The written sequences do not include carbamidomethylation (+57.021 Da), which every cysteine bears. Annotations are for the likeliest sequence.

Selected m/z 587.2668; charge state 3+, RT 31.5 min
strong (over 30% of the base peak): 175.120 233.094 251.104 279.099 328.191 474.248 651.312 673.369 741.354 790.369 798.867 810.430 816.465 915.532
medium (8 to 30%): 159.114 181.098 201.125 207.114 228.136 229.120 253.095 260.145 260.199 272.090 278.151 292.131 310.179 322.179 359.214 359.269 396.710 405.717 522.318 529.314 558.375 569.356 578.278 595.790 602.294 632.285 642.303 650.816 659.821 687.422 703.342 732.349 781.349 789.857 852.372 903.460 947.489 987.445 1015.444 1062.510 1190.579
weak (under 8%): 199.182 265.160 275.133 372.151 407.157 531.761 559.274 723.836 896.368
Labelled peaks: 175.120 = y1, 251.104 = a2, 253.095 = DH internal, 265.160 = y5++, 279.099 = b2, 292.131 = YQ internal, 396.710 = y8-H2O++, 405.717 = y8++, 407.157 = DYQ internal, 474.248 = y9++, 529.314 = y5, 531.761 = y10++, 595.790 = y11++, 650.816 = y12-H2O++, 651.312 = y12-NH3++, 659.821 = y12++, 673.369 = y7, 732.349 = y13-H2O++, 741.354 = y13++, 789.857 = y14-H2O++, 798.867 = y14++, 810.430 = y8, 947.489 = y9, 1062.510 = y10, 1190.579 = y11
Match: YDYQQDHHSGPASVR
Chance of being right: 0.99
Modified residues: none | Theoretical neutral mass: 1758.7710 Da | Organism: Bombyx mori | Residues the ladder does not order: S9-G10, P11-V14

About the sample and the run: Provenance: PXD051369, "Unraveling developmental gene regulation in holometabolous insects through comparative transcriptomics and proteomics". This sample is of Bombyx mori origin. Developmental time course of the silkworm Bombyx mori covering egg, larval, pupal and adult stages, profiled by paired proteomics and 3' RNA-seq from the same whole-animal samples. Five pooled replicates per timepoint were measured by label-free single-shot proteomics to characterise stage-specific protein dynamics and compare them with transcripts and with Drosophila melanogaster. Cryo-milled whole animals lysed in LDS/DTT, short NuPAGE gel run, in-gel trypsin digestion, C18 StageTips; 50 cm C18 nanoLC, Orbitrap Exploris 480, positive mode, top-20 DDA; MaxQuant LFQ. The sample: material: whole animal; time: egg, freshly laid (white); stage: egg. Proteolysis: trypsin. Tandem mass spectra were obtained on Orbitrap Exploris 480 by means of HCD fragmentation.